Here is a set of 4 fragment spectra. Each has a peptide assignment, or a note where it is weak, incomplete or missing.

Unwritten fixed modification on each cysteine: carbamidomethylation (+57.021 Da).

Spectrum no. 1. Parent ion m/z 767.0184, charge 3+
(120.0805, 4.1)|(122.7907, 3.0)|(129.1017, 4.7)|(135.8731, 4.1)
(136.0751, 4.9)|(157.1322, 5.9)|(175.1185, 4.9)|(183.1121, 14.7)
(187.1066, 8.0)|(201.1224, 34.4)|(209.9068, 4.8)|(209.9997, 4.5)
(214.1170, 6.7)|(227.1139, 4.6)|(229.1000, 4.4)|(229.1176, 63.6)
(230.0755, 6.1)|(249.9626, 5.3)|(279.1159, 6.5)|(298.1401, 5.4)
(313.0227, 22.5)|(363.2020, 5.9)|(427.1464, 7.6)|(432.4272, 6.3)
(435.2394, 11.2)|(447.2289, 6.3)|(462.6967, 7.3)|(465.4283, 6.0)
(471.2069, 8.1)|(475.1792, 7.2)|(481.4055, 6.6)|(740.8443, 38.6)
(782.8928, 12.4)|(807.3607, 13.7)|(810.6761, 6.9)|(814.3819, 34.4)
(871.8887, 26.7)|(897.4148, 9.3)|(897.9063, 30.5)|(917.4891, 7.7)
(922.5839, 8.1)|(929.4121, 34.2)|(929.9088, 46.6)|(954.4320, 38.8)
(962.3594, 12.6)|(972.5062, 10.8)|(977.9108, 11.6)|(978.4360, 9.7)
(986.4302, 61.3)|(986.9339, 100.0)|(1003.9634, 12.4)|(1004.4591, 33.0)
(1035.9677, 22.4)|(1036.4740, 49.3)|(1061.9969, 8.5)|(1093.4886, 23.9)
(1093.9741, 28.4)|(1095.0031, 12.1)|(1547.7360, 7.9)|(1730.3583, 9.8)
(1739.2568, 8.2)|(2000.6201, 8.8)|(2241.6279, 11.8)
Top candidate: LDVNDDFSEEVTKQEDLM[Oxidation]R (99%)
Peak identities:
(120.0805, 4.1) [imm. F]|(122.7907, 3.0) [?]|(129.1017, 4.7) [?]|(135.8731, 4.1) [?]
(136.0751, 4.9) [?]|(157.1322, 5.9) [?]|(175.1185, 4.9) [y1+]|(183.1121, 14.7) [?]
(187.1066, 8.0) [?]|(201.1224, 34.4) [a2+]|(209.9068, 4.8) [?]|(209.9997, 4.5) [?]
(214.1170, 6.7) [?]|(227.1139, 4.6) [?]|(229.1000, 4.4) [?]|(229.1176, 63.6) [b2+]
(230.0755, 6.1) [?]|(249.9626, 5.3) [?]|(279.1159, 6.5) [?]|(298.1401, 5.4) [?]
(313.0227, 22.5) [?]|(363.2020, 5.9) [?]|(427.1464, 7.6) [?]|(432.4272, 6.3) [?]
(435.2394, 11.2) [y3+]|(447.2289, 6.3) [?]|(462.6967, 7.3) [?]|(465.4283, 6.0) [?]
(471.2069, 8.1) [?]|(475.1792, 7.2) [?]|(481.4055, 6.6) [?]|(740.8443, 38.6) [y12++]
(782.8928, 12.4) [?]|(807.3607, 13.7) [y6+]|(810.6761, 6.9) [?]|(814.3819, 34.4) [y13++]
(871.8887, 26.7) [y14++]|(897.4148, 9.3) [y15-CH4SO++]|(897.9063, 30.5) [?]|(917.4891, 7.7) [?]
(922.5839, 8.1) [?]|(929.4121, 34.2) [y15++]|(929.9088, 46.6) [y15++ isotope]|(954.4320, 38.8) [y16-CH4SO++]
(962.3594, 12.6) [?]|(972.5062, 10.8) [y8-CH4SO+]|(977.9108, 11.6) [y16-NH3++]|(978.4360, 9.7) [?]
(986.4302, 61.3) [y16++]|(986.9339, 100.0) [y16++ isotope]|(1003.9634, 12.4) [y17-CH4SO++]|(1004.4591, 33.0) [?]
(1035.9677, 22.4) [y17++]|(1036.4740, 49.3) [y17++ isotope]|(1061.9969, 8.5) [?]|(1093.4886, 23.9) [y18++]
(1093.9741, 28.4) [?]|(1095.0031, 12.1) [?]|(1547.7360, 7.9) [?]|(1730.3583, 9.8) [?]
(1739.2568, 8.2) [?]|(2000.6201, 8.8) [?]|(2241.6279, 11.8) [?]

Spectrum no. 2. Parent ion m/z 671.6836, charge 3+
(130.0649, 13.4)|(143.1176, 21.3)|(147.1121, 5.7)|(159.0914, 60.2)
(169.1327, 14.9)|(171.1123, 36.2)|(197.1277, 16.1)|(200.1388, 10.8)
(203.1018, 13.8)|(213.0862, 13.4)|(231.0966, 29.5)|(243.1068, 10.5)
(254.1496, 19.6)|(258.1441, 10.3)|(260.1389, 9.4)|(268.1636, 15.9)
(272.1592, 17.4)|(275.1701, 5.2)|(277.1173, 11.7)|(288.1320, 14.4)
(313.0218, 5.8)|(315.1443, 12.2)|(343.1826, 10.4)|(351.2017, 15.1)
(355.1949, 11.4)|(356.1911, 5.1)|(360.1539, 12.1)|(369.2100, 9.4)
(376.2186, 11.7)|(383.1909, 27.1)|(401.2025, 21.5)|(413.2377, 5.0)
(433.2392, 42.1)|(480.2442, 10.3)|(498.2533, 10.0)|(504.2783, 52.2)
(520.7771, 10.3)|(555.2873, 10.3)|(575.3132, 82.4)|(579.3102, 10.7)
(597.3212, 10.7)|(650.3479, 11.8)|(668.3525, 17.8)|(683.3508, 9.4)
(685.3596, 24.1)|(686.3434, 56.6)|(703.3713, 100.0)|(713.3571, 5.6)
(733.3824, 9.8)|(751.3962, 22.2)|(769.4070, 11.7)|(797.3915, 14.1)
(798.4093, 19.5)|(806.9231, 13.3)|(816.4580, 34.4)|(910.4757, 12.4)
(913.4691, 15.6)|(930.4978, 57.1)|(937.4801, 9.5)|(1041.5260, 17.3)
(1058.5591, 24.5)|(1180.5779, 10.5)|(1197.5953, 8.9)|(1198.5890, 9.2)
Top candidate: VATEPVATWQNIQAAGTQK (99%)
Peak identities:
(130.0649, 13.4) [?]|(143.1176, 21.3) [a2+]|(147.1121, 5.7) [y1+]|(159.0914, 60.2) [imm. W]
(169.1327, 14.9) [internal PV-CO]|(171.1123, 36.2) [b2+]|(197.1277, 16.1) [internal PV]|(200.1388, 10.8) [?]
(203.1018, 13.8) [internal TE-CO]|(213.0862, 13.4) [internal TE-H2O]|(231.0966, 29.5) [internal TE]|(243.1068, 10.5) [internal QN]
(254.1496, 19.6) [b3-H2O+]|(258.1441, 10.3) [y2-NH3+]|(260.1389, 9.4) [internal TW-CO]|(268.1636, 15.9) [internal PVA]
(272.1592, 17.4) [b3+]|(275.1701, 5.2) [y2+]|(277.1173, 11.7) [?]|(288.1320, 14.4) [internal TW]
(313.0218, 5.8) [?]|(315.1443, 12.2) [internal WQ]|(343.1826, 10.4) [y7-H2O++]|(351.2017, 15.1) [?]
(355.1949, 11.4) [?]|(356.1911, 5.1) [internal QNI]|(360.1539, 12.1) [?]|(369.2100, 9.4) [internal PVAT]
(376.2186, 11.7) [y3+]|(383.1909, 27.1) [b4-H2O+]|(401.2025, 21.5) [b4+]|(413.2377, 5.0) [?]
(433.2392, 42.1) [y4+]|(480.2442, 10.3) [b5-H2O+]|(498.2533, 10.0) [b5+]|(504.2783, 52.2) [y5+]
(520.7771, 10.3) [y10-H2O++]|(555.2873, 10.3) [internal PVATW]|(575.3132, 82.4) [y6+]|(579.3102, 10.7) [b6-H2O+]
(597.3212, 10.7) [b6+]|(650.3479, 11.8) [b7-H2O+]|(668.3525, 17.8) [b7+]|(683.3508, 9.4) [internal PVATWQ]
(685.3596, 24.1) [y7-H2O+]|(686.3434, 56.6) [y7-NH3+]|(703.3713, 100.0) [y7+]|(713.3571, 5.6) [?]
(733.3824, 9.8) [?]|(751.3962, 22.2) [b8-H2O+]|(769.4070, 11.7) [b8+]|(797.3915, 14.1) [?]
(798.4093, 19.5) [y15-NH3++]|(806.9231, 13.3) [y15++]|(816.4580, 34.4) [y8+]|(910.4757, 12.4) [?]
(913.4691, 15.6) [y9-NH3+]|(930.4978, 57.1) [y9+]|(937.4801, 9.5) [b9-H2O+]|(1041.5260, 17.3) [y10-NH3+]
(1058.5591, 24.5) [y10+]|(1180.5779, 10.5) [?]|(1197.5953, 8.9) [b11+]|(1198.5890, 9.2) [b11+ isotope]

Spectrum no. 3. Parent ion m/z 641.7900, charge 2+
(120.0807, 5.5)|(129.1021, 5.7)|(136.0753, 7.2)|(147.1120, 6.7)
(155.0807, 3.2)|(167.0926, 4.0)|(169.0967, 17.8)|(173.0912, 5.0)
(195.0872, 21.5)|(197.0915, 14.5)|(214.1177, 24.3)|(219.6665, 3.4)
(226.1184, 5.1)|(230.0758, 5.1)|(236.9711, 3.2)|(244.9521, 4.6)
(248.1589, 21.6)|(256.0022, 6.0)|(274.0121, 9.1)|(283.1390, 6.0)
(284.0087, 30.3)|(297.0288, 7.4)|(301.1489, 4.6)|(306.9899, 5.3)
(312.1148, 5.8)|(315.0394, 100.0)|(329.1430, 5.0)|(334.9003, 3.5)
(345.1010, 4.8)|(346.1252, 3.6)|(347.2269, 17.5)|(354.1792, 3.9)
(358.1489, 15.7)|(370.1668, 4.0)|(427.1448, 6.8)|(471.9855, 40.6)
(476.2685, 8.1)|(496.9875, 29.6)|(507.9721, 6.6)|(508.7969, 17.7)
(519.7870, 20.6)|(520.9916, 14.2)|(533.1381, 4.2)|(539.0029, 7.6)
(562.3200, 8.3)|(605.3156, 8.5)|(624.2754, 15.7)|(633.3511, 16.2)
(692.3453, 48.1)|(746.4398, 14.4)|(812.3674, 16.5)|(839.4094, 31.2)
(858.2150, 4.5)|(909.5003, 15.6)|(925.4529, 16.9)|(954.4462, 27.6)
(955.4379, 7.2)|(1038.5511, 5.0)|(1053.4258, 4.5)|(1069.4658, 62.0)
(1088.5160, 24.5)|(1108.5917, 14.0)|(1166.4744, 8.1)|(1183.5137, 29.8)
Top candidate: VNDDFSEEVTK (99%)
Peak identities:
(120.0807, 5.5) [imm. F]|(129.1021, 5.7) [y1-H2O+]|(136.0753, 7.2) [?]|(147.1120, 6.7) [y1+]
(155.0807, 3.2) [?]|(167.0926, 4.0) [?]|(169.0967, 17.8) [?]|(173.0912, 5.0) [?]
(195.0872, 21.5) [?]|(197.0915, 14.5) [b2-NH3+]|(214.1177, 24.3) [b2+]|(219.6665, 3.4) [?]
(226.1184, 5.1) [?]|(230.0758, 5.1) [?]|(236.9711, 3.2) [?]|(244.9521, 4.6) [?]
(248.1589, 21.6) [y2+]|(256.0022, 6.0) [?]|(274.0121, 9.1) [?]|(283.1390, 6.0) [?]
(284.0087, 30.3) [?]|(297.0288, 7.4) [?]|(301.1489, 4.6) [a3+]|(306.9899, 5.3) [?]
(312.1148, 5.8) [b3-NH3+]|(315.0394, 100.0) [?]|(329.1430, 5.0) [b3+]|(334.9003, 3.5) [?]
(345.1010, 4.8) [internal NDD]|(346.1252, 3.6) [internal SEE]|(347.2269, 17.5) [y3+]|(354.1792, 3.9) [?]
(358.1489, 15.7) [?]|(370.1668, 4.0) [?]|(427.1448, 6.8) [b4-NH3+]|(471.9855, 40.6) [?]
(476.2685, 8.1) [y4+]|(496.9875, 29.6) [?]|(507.9721, 6.6) [?]|(508.7969, 17.7) [?]
(519.7870, 20.6) [?]|(520.9916, 14.2) [?]|(533.1381, 4.2) [?]|(539.0029, 7.6) [?]
(562.3200, 8.3) [?]|(605.3156, 8.5) [y5+]|(624.2754, 15.7) [?]|(633.3511, 16.2) [?]
(692.3453, 48.1) [y6+]|(746.4398, 14.4) [?]|(812.3674, 16.5) [?]|(839.4094, 31.2) [y7+]
(858.2150, 4.5) [?]|(909.5003, 15.6) [?]|(925.4529, 16.9) [?]|(954.4462, 27.6) [y8+]
(955.4379, 7.2) [?]|(1038.5511, 5.0) [?]|(1053.4258, 4.5) [?]|(1069.4658, 62.0) [y9+]
(1088.5160, 24.5) [?]|(1108.5917, 14.0) [?]|(1166.4744, 8.1) [y10-NH3+]|(1183.5137, 29.8) [y10+]

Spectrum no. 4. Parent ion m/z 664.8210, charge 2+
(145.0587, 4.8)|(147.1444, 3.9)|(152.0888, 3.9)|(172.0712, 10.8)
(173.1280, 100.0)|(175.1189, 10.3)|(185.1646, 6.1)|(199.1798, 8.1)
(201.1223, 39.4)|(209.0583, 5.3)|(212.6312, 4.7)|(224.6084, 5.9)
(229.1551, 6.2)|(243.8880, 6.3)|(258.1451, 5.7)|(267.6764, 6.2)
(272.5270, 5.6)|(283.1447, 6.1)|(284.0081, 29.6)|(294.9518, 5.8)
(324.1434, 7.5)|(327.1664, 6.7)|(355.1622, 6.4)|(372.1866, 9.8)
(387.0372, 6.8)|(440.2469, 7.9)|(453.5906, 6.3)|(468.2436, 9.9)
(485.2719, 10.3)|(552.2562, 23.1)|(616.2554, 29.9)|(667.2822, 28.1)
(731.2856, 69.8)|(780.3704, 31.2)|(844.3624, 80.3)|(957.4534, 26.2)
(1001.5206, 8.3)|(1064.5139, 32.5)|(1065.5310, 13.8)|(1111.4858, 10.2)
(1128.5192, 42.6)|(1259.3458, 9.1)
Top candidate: SLGNLLDMM[Oxidation]YR (60%); SLGNLLDM[Oxidation]MYR (35%)
These differ only in where the modification sits.
Peak identities, assuming the first:
(145.0587, 4.8) [?]|(147.1444, 3.9) [?]|(152.0888, 3.9) [?]|(172.0712, 10.8) [internal GN]
(173.1280, 100.0) [a2+]|(175.1189, 10.3) [y1+]|(185.1646, 6.1) [?]|(199.1798, 8.1) [?]
(201.1223, 39.4) [b2+]|(209.0583, 5.3) [?]|(212.6312, 4.7) [?]|(224.6084, 5.9) [?]
(229.1551, 6.2) [?]|(243.8880, 6.3) [?]|(258.1451, 5.7) [b3+]|(267.6764, 6.2) [?]
(272.5270, 5.6) [?]|(283.1447, 6.1) [?]|(284.0081, 29.6) [?]|(294.9518, 5.8) [?]
(324.1434, 7.5) [?]|(327.1664, 6.7) [?]|(355.1622, 6.4) [b4-NH3+]|(372.1866, 9.8) [b4+]
(387.0372, 6.8) [?]|(440.2469, 7.9) [?]|(453.5906, 6.3) [?]|(468.2436, 9.9) [b5-NH3+]
(485.2719, 10.3) [b5+]|(552.2562, 23.1) [y4-CH4SO+]|(616.2554, 29.9) [y4+]|(667.2822, 28.1) [y5-CH4SO+]
(731.2856, 69.8) [y5+]|(780.3704, 31.2) [y6-CH4SO+]|(844.3624, 80.3) [y6+]|(957.4534, 26.2) [y7+]
(1001.5206, 8.3) [?]|(1064.5139, 32.5) [y9-CH4SO+]|(1065.5310, 13.8) [?]|(1111.4858, 10.2) [y9-NH3+]
(1128.5192, 42.6) [y9+]|(1259.3458, 9.1) [?]

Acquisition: The sample was sourced from Homo sapiens. Fragmentation mode: HCD.